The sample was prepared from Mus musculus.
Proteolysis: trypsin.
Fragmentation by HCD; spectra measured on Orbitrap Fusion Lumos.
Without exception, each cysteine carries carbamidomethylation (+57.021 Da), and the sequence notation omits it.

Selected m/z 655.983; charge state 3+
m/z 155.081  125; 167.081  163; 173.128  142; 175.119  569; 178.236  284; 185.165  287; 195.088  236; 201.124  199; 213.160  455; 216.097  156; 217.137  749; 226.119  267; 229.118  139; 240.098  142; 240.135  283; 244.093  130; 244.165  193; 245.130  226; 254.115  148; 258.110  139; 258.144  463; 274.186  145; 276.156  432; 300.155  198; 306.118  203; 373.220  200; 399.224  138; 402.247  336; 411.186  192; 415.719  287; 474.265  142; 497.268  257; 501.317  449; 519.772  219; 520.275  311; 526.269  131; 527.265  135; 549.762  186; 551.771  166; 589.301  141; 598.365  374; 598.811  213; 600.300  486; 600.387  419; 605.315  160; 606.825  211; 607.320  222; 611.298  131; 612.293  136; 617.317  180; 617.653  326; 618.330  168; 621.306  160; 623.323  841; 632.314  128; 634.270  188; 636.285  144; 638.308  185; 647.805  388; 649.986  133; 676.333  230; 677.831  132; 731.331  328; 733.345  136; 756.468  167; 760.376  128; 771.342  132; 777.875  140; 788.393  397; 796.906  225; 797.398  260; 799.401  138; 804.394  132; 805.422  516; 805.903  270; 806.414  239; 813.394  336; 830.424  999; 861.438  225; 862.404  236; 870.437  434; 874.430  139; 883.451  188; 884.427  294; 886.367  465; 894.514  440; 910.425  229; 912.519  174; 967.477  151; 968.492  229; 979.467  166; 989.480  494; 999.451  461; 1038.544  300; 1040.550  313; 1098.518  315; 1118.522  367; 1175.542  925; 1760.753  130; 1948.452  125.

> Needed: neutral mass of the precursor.
It comes to 1964.927 Da, via (m/z − 1.00728) × 3.

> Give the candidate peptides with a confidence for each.
1. KEGS(ph)KEFIHPQSIEEK [99%]

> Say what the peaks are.
240.135 is b2-H2O | 258.144 is b2 | 276.156 is y2 | 415.719 is y7²⁺ | 519.772 is b9-H3PO4²⁺ | 605.315 is y5 | 623.323 is precursor-H3PO4³⁺ | 649.986 is precursor-H2O³⁺ | 788.393 is b7-H3PO4 | 796.906 is b14-H3PO4²⁺ | 805.903 is y14-H3PO4²⁺ | 813.394 is y7-NH3 | 830.424 is y7 | 861.438 is b15-H3PO4²⁺ | 870.437 is y15-H3PO4²⁺ | 886.367 is b7 | 910.425 is b15²⁺ | 967.477 is y8 | 999.451 is b8 | 1038.544 is b9-H3PO4 | 1118.522 is b9-H2O